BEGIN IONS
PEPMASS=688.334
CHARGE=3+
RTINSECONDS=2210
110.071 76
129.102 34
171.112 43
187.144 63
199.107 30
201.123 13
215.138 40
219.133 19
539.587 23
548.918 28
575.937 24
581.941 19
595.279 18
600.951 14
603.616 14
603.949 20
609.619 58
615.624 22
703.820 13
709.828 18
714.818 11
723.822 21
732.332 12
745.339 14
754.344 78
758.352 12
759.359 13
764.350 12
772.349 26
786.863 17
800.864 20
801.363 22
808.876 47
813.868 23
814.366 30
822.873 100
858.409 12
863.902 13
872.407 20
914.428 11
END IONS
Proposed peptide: TPTEKDEYACRVNHVTLS
Conf.: 90%
Theoretical neutral mass: 2061.9790 Da
Bonds covered: 6 of 17
Protein: Beta-2-microglobulin (B2M, P61769)
Position in protein: 91-108
Protein's organism: Homo sapiens
Precursor neutral mass: 2061.980 Da
Peak assignments: 110.071 = H immonium, 171.112 = a2, 187.144 = internal-TL-CO, 199.107 = b2, 201.123 = y2-H2O, 215.138 = internal-TL, 219.133 = y2, 745.339 = b13-H2O++, 754.344 = b13++, 801.363 = b7, 813.868 = b14-H2O++, 814.366 = b14-NH3++, 822.873 = b14++, 872.407 = b15++

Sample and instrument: The sample is from Homo sapiens. Sample conditions: material: tumor tissue; clinical group: clear cell renal cell carcinoma; extract: HLA class II peptides (Tü39 and L243 immunoprecipitation). Keep in mind that nobody digested this sample with a protease before measuring it. Mass spectrometer: LTQ Orbitrap. Fragmentation method: HCD.